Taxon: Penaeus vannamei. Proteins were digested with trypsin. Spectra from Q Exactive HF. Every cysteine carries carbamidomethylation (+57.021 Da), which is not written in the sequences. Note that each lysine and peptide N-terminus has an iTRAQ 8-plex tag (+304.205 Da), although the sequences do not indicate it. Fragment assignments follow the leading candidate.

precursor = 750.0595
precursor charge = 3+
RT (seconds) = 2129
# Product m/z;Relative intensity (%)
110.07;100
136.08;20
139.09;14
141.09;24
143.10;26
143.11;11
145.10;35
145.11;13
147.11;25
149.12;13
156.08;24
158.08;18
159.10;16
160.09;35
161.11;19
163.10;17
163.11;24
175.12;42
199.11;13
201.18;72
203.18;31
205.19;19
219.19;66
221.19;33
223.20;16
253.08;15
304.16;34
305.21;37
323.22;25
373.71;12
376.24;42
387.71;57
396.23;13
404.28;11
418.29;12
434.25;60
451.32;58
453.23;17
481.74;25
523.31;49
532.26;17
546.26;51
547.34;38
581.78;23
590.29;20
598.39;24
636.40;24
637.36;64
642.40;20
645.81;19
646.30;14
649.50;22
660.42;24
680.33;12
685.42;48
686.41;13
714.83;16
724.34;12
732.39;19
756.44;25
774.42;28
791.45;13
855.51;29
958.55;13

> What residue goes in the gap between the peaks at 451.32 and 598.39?
The residue matching the gap of 147.07 is phenylalanine (F), residue mass 147.07.

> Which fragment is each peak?
y1 = 451.32, y2 = 598.39, y3 = 685.42, y6 = 958.55, b1 = 376.24, b2 = 523.31, b3 = 637.36, b4 = 774.42, b4(2+) = 387.71, b5(2+) = 453.23, b6(2+) = 481.74, b7(2+) = 546.26, b8(2+) = 581.78, b9(2+) = 645.81, b10-18(2+) = 680.33, b11-17(2+) = 724.34, imm. H = 110.07

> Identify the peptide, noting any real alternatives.
AFNHMGEAQSSVSFK 0.99